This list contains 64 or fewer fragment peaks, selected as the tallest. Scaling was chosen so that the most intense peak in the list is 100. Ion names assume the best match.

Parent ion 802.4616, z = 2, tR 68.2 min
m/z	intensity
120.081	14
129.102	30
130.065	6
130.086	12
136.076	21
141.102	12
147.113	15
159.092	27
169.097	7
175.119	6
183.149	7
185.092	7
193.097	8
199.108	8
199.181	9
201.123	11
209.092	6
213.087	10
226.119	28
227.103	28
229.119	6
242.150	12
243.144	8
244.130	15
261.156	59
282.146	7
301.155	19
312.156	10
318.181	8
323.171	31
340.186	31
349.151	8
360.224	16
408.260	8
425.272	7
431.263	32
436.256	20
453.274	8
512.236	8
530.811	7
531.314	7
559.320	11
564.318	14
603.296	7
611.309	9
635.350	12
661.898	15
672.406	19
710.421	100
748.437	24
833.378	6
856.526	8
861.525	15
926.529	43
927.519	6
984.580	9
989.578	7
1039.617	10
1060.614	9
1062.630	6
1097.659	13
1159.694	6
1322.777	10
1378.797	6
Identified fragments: 147.113: y1 +K, 261.156: y2 +N, 360.224: y3 +V, 431.263: y4 +A, 559.320: y5 +Q, 672.406: y6 +L, 856.526: y8 +AL, 984.580: y9 +Q, 1097.659: y10 +L, 1322.777: y12 +PQ, 661.898: y12^2, 710.421: y13^2 +P, 185.092: b2 +(ac)-AA, 282.146: b3 +P, 129.102: y1-H2O, 130.086: y1-NH3, 243.144: y2-H2O, 244.130: y2-NH3, 323.171: PPQ internal, 436.256: PPQL internal, 564.318: PPQLQ internal, 635.350: PPQLQA internal
Proposed peptide: (ac)-AAPPQLQALLQAVNK 0.99
Modifications: acetylation on the N-terminus
Elemental formula: C72H122N20O21
Mass error: -0.4 ppm
Intensity explained: 48%
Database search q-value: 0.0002
From protein: Peroxisomal membrane protein 4 (Pxmp4, Q9JJW0)
Measured neutral mass: 1602.909 Da
Stretches of unproven order: A1-A2, P4-Q5, A8-L9

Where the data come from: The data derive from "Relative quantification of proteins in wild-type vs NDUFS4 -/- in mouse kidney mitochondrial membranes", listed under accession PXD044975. Organism(s): Mus musculus. Experimental condition: material: kidney mitochondrial membranes; genotype: wild type; health: healthy; time: age 4-5 weeks. Peptides were produced with trypsin as the protease. Instrument: Q Exactive HF; fragmentation: HCD.